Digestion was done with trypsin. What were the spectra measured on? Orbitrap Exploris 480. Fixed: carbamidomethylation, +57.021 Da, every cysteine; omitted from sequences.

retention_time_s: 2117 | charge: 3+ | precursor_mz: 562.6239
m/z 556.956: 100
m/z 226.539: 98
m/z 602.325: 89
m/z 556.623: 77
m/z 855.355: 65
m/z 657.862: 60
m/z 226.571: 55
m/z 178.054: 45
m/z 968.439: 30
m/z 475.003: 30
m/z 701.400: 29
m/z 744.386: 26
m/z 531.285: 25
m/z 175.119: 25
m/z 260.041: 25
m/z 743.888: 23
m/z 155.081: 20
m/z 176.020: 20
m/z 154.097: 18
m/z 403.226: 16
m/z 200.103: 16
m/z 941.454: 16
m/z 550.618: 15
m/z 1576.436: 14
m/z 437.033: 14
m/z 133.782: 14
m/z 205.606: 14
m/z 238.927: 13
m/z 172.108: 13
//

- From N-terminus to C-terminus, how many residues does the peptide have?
  Residue count: 15.

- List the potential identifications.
  QAGDTRENLVAQVER [0.99]

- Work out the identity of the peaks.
  172.108 [a2], 175.119 [y1], 200.103 [b2], 403.226 [y3], 531.285 [y4], 556.623 [precursor-H2O³⁺], 556.956 [precursor-NH3³⁺], 602.325 [y5], 657.862 [y11²⁺], 701.400 [y6], 743.888 [y13²⁺], 744.386 [y13²⁺ iso1], 855.355 [b8-NH3], 968.439 [b9-NH3]